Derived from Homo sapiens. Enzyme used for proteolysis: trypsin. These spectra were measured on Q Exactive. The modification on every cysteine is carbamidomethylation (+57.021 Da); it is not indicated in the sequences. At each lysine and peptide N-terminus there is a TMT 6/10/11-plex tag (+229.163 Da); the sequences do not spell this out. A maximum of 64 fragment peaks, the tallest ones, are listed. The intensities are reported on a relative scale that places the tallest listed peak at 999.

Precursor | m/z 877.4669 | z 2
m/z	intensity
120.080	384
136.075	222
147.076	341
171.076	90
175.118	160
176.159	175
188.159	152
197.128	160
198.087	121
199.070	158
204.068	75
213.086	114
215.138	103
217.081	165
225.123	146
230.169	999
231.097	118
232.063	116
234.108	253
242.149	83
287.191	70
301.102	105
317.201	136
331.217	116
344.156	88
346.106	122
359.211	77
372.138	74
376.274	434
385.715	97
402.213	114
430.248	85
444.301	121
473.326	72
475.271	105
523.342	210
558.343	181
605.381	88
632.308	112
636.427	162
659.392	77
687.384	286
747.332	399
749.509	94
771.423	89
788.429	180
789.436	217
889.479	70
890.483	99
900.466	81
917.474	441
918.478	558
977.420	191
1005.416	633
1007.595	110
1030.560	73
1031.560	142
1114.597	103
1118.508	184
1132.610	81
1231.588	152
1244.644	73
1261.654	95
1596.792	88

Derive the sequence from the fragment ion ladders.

The 2+ precursor ion, m/z 877.4669, has neutral mass 1752.919 Da.

y ladder (C-terminus first), start = water + proton (19.018):
y1 376.274: +357.256 = K(+229.16)
y2 523.342: +147.068 = F
y3 636.427: +113.085 = L/I
y4 749.509: +113.082 = L/I
y6 1007.595: +258.086 = a gap consistent with E + E
Gap between the last y ion and the whole peptide (MH+): 746.33 = an unassigned stretch

b series, reading in from the N-terminus, initial value a proton (1.007):
b1 317.201: +316.194 = S with the terminal +229.16
b? 632.308: +315.107 = a gap that may be E + W (this step gives no order)
b? 747.332: +115.024 = D
b? 1005.416: +258.084 = a gap consistent with E + E
b? 1118.508: +113.092 = L/I
b? 1231.588: +113.080 = L/I
Taking water and the last b ion from MH+ leaves 504.33 = a gap that may be F + K(+229.16) (this step gives no order)

That gives S(315.107 Da)D(258.084 Da)LLFK; these steps do not settle the rest. Read L as L or I.

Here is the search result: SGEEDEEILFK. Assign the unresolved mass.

The gap of 315.107 is GEE, calculated 315.107.
The gap of 258.084 is EE, calculated 258.085.
Its calculated mass is 1752.919 Da, and the precursor gives 1752.919.

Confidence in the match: almost certain, 99%
Peak assignments:
120.080	imm F
230.169	tag ion
317.201	b1
376.274	y1
475.271	a3
523.342	y2
632.308	b4
636.427	y3
747.332	b5
749.509	y4
977.420	a7
1005.416	b7
1007.595	y6
1118.508	b8
1231.588	b9